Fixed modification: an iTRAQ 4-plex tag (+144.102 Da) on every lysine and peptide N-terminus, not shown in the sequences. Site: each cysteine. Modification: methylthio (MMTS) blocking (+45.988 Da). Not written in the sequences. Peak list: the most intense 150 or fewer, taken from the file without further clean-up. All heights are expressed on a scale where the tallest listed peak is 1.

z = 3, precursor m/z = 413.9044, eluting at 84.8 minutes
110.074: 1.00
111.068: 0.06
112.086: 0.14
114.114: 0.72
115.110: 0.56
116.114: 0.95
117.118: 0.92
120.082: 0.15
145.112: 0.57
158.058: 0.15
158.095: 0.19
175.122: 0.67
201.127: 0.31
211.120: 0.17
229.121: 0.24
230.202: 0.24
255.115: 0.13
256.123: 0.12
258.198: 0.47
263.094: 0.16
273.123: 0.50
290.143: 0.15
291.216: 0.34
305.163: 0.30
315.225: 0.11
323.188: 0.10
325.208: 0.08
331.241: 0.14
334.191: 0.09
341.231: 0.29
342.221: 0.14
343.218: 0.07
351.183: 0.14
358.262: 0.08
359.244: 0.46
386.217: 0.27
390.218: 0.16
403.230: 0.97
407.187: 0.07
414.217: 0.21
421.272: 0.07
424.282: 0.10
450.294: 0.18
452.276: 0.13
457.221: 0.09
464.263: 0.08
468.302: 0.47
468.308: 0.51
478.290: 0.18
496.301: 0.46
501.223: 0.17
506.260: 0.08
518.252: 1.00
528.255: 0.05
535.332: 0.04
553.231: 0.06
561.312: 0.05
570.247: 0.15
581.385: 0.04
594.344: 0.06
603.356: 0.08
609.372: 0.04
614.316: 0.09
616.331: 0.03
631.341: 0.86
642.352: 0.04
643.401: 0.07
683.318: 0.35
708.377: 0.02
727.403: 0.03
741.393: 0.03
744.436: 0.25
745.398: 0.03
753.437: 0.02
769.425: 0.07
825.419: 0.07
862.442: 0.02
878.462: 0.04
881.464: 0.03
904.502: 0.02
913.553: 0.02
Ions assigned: 175.122: y1 +R | 290.143: y2 +D | 403.230: y3 +I | 518.252: y4 +D | 631.341: y5 +L | 744.436: y6 +L | 258.198: b1 +I | 359.244: b2 +T | 496.301: b3 +H | 609.372: b4 +L | 158.095: y1-NH3 | 273.123: y2-NH3 | 501.223: y4-NH3 | 614.316: y5-NH3 | 727.403: y6-NH3 | 341.231: b2-H2O | 478.290: b3-H2O | 230.202: a1 | 331.241: a2 | 468.308: a3 | 110.074: imm H | 112.086: imm R-NH3 | 114.114: tag reporter | 115.110: tag reporter | 116.114: tag reporter | 117.118: tag reporter
Top candidate: ITHLLDIDR, probability 99%
Mods: only the fixed ones | Mass error: -15.4 ppm | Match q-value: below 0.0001 | Protein match: Porphobilinogen deaminase (hemC, B5ERN6) | Location: 182-190 | Order not fixed by the main ion series: none

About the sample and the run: The analysed material came from Acidithiobacillus ferrooxidans ATCC 53993. Conditions of this sample: strain: ATCC 53993; material: cells; itraq mix: control (114), adapted to 100 mM CdSO4 (115), 60 min shock in 75 mM CdSO4 (116). Proteolytic enzyme: trypsin. Mass spectrometer: TripleTOF 5600.